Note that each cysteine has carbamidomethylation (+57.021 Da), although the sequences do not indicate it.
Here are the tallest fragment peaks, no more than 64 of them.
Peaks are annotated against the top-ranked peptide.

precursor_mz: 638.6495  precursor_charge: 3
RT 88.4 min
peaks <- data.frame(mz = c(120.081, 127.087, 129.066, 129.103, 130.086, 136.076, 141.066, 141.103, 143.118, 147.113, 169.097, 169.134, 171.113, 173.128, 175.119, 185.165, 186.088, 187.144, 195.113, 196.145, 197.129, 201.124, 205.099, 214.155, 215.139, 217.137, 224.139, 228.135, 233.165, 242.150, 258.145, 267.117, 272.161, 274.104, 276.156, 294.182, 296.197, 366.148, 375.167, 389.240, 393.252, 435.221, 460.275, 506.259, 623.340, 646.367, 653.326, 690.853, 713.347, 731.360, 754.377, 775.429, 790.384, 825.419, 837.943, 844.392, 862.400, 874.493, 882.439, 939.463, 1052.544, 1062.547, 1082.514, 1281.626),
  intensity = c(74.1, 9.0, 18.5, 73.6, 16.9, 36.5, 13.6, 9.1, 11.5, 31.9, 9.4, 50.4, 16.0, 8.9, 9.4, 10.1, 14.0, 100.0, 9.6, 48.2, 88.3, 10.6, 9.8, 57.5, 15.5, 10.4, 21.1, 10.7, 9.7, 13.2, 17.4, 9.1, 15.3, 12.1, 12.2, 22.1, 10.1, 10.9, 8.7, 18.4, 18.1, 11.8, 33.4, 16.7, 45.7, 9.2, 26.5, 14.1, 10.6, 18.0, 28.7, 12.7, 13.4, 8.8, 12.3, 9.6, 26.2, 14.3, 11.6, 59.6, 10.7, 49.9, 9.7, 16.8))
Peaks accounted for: 129.103 (y1-H2O), 939.463 (y9), 623.340 (y5), 136.076 (imm(Y)), 460.275 (y4), 147.113 (y1), 754.377 (y6), 862.400 (b8), 389.240 (y3), 731.360 (b7), 258.145 (y2-H2O), 130.086 (y1-NH3), 186.088 (GGA internal), 276.156 (y2), 274.104 (DGT internal), 882.439 (y8), 366.148 (AMY internal), 1052.544 (y10), 228.135 (LGG internal), 713.347 (b7-H2O), 844.392 (b8-H2O), 825.419 (y7)
Call: VKTEDGTMLGGAMYALEK
Probability: 0.99
Calculated mass: 1912.9274 Da
Error: -0.4 ppm
Bond coverage: 11 of 17
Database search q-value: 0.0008
Observed mass: 1912.927 Da

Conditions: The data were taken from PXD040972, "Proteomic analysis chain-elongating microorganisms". Sample details: organism: Clostridium kluyveri-dominated enrichment culture; material: cell pellet; medium: mineral medium. enzyme=trypsin. Acquisition details: instrument Q Exactive, fragmentation HCD.